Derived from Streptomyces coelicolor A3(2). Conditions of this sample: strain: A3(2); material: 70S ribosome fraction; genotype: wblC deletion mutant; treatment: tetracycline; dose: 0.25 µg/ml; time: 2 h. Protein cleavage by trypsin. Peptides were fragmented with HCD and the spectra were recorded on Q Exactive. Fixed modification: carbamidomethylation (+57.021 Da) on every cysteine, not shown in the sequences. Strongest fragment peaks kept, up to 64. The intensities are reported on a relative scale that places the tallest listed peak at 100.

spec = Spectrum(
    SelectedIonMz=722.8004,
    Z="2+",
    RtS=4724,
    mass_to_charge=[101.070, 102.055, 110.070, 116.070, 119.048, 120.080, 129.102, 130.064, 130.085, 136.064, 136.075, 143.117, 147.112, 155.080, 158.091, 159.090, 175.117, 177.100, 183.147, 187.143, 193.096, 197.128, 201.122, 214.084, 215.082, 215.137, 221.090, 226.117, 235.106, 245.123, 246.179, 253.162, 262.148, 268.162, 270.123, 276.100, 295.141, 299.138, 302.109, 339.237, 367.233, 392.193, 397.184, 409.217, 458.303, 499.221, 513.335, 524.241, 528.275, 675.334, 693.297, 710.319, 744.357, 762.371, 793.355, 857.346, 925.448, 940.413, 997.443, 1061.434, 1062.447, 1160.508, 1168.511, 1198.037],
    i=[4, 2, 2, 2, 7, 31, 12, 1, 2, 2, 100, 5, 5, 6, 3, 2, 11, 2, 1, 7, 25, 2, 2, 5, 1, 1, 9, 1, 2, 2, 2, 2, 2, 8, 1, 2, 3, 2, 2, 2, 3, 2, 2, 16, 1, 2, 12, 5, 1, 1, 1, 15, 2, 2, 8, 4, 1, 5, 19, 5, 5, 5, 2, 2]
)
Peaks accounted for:
- y1+, 175.117
- y2+, 262.148
- y3+, 409.217
- y4+, 524.241
- y5+, 710.319
- y6+, 857.346
- y8+, 1061.434
- b2+, 221.090
- y1-NH3+, 158.091
- y2-NH3+, 245.123
- y3-NH3+, 392.193
- y5-NH3+, 693.297
- y6-CH4SO+, 793.355
- y8-CH4SO+, 997.443
- y9-CH4SO+, 1160.508
- a2+, 193.096
- internal FS, 235.106
- internal WD, 302.109
- immonium F, 120.080
- immonium Y, 136.075
- immonium W, 159.090
Peptide: GYYGFM[Oxidation]WDFSR
How sure: secure
Modifications: oxidation on M6 | Molecular formula: C69H85N15O18S | Calculated mass: 1443.5918 Da | Mass error: -3.8 ppm | Matched intensity: 67% | Cleavages seen: 8 of 10 | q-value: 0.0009 | Neutral mass: 1443.586 Da | Order not shown by the fragments: G1-Y2, G4-F5